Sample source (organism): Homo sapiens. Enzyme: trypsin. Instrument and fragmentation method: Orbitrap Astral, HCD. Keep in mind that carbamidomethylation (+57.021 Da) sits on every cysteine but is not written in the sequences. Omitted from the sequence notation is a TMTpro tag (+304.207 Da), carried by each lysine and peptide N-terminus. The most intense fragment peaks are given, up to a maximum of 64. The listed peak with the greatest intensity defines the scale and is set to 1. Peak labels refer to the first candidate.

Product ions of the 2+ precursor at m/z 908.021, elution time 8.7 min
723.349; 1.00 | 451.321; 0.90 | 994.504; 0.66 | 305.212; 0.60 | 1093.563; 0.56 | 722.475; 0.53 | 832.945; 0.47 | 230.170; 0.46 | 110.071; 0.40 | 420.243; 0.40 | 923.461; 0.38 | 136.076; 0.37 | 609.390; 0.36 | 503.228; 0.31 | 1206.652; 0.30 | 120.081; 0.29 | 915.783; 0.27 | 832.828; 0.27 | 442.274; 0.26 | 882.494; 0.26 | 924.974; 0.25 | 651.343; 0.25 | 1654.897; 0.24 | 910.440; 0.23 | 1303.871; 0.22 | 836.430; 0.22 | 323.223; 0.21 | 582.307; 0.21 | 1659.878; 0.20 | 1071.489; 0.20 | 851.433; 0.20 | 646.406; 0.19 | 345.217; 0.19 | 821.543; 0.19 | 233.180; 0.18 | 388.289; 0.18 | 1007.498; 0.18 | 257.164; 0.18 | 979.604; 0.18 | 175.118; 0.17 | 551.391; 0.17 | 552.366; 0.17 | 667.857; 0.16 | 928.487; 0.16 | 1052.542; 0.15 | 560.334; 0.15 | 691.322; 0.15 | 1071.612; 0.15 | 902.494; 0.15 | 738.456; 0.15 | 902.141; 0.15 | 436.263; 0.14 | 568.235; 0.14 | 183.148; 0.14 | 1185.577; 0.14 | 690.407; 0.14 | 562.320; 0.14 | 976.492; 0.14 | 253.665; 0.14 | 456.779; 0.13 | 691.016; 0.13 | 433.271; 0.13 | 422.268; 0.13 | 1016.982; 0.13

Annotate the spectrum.
305.212: tag ion; 420.243: b1; 451.321: y1; 552.366: y2; 609.390: y3; 722.475: y4; 723.349: b4; 821.543: y5; 836.430: b5; 923.461: b6; 976.492: b7-H2O; 979.604: y7; 994.504: b7; 1093.563: b8; 1206.652: b9

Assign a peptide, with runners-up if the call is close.
DSTDISAVLGTK 99%

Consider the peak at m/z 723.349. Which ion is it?
m/z 723.349, ion b4, the first 4 residues (DSTD), charge 1+.

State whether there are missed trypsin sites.
No missed sites.

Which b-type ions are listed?
b1, b4, b5, b6, b7, b8 and b9.